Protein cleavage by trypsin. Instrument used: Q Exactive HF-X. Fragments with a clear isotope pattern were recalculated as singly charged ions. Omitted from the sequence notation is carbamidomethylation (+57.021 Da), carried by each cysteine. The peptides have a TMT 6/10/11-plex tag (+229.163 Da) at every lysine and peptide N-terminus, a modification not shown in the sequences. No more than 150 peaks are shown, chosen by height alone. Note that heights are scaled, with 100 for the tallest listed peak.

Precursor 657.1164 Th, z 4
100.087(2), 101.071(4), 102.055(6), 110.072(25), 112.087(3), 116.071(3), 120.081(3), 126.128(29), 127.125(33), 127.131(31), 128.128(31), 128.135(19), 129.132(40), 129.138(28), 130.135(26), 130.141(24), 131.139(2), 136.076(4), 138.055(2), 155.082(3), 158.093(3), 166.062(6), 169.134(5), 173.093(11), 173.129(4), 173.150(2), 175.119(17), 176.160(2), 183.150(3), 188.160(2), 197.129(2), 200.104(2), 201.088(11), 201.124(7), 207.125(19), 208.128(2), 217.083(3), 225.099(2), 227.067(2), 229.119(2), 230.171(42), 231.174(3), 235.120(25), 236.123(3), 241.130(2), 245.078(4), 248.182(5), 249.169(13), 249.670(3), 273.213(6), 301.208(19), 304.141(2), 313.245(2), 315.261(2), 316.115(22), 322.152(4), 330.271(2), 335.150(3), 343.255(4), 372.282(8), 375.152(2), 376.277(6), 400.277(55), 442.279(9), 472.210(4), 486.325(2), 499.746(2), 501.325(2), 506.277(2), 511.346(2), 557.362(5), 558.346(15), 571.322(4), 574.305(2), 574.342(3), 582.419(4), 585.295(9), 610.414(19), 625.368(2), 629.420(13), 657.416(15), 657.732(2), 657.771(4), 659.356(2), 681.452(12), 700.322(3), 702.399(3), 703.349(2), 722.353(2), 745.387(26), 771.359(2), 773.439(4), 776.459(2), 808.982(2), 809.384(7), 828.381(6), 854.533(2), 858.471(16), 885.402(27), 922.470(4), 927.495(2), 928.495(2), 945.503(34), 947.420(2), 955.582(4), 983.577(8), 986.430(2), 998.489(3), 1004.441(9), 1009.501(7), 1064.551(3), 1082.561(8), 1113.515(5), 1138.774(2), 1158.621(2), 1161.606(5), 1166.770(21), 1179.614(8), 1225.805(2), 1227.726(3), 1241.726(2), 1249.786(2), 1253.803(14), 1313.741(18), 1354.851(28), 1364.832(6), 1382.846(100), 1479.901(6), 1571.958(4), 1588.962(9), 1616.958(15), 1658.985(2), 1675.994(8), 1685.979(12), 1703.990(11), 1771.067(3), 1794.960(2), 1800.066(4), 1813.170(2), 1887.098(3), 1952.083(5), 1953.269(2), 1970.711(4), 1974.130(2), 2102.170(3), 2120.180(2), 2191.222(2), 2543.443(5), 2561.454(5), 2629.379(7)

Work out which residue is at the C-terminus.
Arginine [R].

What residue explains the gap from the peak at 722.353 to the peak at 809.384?
The observed gap, 87.031, agrees with the residue mass of serine (S), 87.032.

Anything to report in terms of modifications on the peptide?
Yes; oxidation on M19.

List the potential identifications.
AVPIAQKSEPHSLSSEALM(+15.99)R (prob. 99%)

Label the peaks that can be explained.
1382.846 [b9] | 400.277 [b2] | 230.171 [tag ion] | 129.132 [tag reporter] | 945.503 [y9-CH4SO] | 127.125 [tag reporter] | 127.131 [tag reporter] | 128.128 [tag reporter] | 126.128 [tag reporter] | 129.138 [tag reporter] | 1354.851 [a9] | 130.135 [tag reporter] | 745.387 [y7-CH4SO] | 110.072 [immonium H] | 235.120 [internal PH] | 130.141 [tag reporter] | 1166.770 [b7] | 301.208 [b1] | 128.135 [tag reporter] | 610.414 [b4] | 207.125 [internal PH-CO] | 175.119 [y1] | 858.471 [y8-CH4SO] | 1616.958 [b11] | 1253.803 [b8] | 1685.979 [b12-H2O] | 681.452 [b5] | 1703.990 [b12] | 173.093 [internal EA-CO] | 201.088 [internal EA] | 1588.962 [a11] | 442.279 [y4-CH4SO] | 1675.994 [a12] | 372.282 [a2] | 1179.614 [y11-CH4SO] | 1082.561 [y10-CH4SO] | 809.384 [y7] | 1009.501 [y9] | 201.124 [internal SL] | 1479.901 [b10] | 1364.832 [b9-H2O] | 102.055 [immonium E] | 273.213 [a1] | 557.362 [internal AQK] | 169.134 [internal VP-CO] | 101.071 [immonium Q] | 582.419 [a4] | 922.470 [y8] | 173.129 [internal SL-CO] | 322.152 [y2] | 571.322 [y5-CH4SO] | 231.174 [tag ion M+1] | 236.123 [internal PH M+1] | 158.093 [y1-NH3] | 112.087 [immonium R-NH3] | 574.342 [internal KSE] | 2102.170 [b16-H2O] | 217.083 [internal SE] | 702.399 [internal QKSE] | 225.099 [internal HS] | 2191.222 [b17] | 808.982 [b11++] | 506.277 [y4] | 722.353 [y6] | 208.128 [internal PH-CO M+1] | 2120.180 [b16] | 1225.805 [a8] | 131.139 [tag reporter] | 200.104 [internal AQ] | 486.325 [internal QK] | 375.152 [internal SSEA] | 197.129 [internal VP] | 1138.774 [a7] | 854.533 [internal PIAQKS]

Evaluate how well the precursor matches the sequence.
The calculated m/z comes out at 657.1163, for an error of +0.1 ppm.

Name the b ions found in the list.
b1, b2, b4, b5, b7, b8, b9, b10, b11, b12, b16 and b17.

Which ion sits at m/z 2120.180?
The peak at m/z 2120.180 is assigned to b16, which represents the first 16 residues (AVPIAQKSEPHSLSSE), charge 1+.